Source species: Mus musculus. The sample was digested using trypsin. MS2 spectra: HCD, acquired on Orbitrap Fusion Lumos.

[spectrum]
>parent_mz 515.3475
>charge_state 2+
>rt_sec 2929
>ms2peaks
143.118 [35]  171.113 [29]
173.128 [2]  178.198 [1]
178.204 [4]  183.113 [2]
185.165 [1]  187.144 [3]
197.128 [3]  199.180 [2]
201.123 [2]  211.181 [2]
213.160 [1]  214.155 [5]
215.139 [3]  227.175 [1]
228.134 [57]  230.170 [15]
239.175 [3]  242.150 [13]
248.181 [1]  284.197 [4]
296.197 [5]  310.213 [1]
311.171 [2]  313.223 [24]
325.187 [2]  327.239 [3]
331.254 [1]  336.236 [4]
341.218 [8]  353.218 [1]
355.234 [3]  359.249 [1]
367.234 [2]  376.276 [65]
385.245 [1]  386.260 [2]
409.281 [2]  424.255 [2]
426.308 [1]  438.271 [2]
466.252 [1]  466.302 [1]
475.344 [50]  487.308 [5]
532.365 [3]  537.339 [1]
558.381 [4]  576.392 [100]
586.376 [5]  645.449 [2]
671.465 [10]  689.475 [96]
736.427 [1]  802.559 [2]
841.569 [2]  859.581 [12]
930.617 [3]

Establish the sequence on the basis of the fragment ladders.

Precursor m/z 515.3475 at 2+ works out to 1028.680 Da neutral mass.

Start at 19.018 (water plus a proton) and follow the y series from the C-terminus:
y1 376.276: +357.258 = K(+229.16)
y2 475.344: +99.068 = V
y3 576.392: +101.048 = T
y4 689.475: +113.083 = L/I
y5 802.559: +113.084 = L/I
y6 859.581: +57.022 = G
y7 930.617: +71.036 = A
Gap between the last y ion and the whole peptide (MH+): 99.07 = V

The b series goes from the N-terminus, and its starting value is a proton (1.007):
b2 171.113: +170.106 = a gap that may be A + V, or G + L/I (this step gives no order)
b3 228.134: +57.021 = G
b4 341.218: +113.084 = L/I

The peptide VAGILTVK(+229.16) is the match, with a theoretical mass of 1028.680 Da. The ladders do not distinguish L from I.

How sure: very high
Fragment assignments: {"y3": 576.392, "y4": 689.475, "y1": 376.276, "b3": 228.134, "y2": 475.344, "a2": 143.118, "b2": 171.113, "a4": 313.223, "tag ion": 230.170, "int. AGI": 242.150, "y6": 859.581, "y4-H2O": 671.465, "b4": 341.218, "y4-H2O 2+": 336.236, "y3-H2O": 558.381, "int. GIL": 284.197, "int. AGIL": 355.234, "int. LT": 215.139, "int. LT-H2O": 197.128, "y7": 930.617, "int. LT-CO": 187.144, "y5": 802.559, "int. TV-H2O": 183.113, "int. IL-CO": 199.180, "int. TV-CO": 173.128, "y6-H2O": 841.569, "int. TV": 201.123, "y1-NH3": 359.249, "int. GILT": 385.245, "b6-H2O": 537.339, "int. IL": 227.175}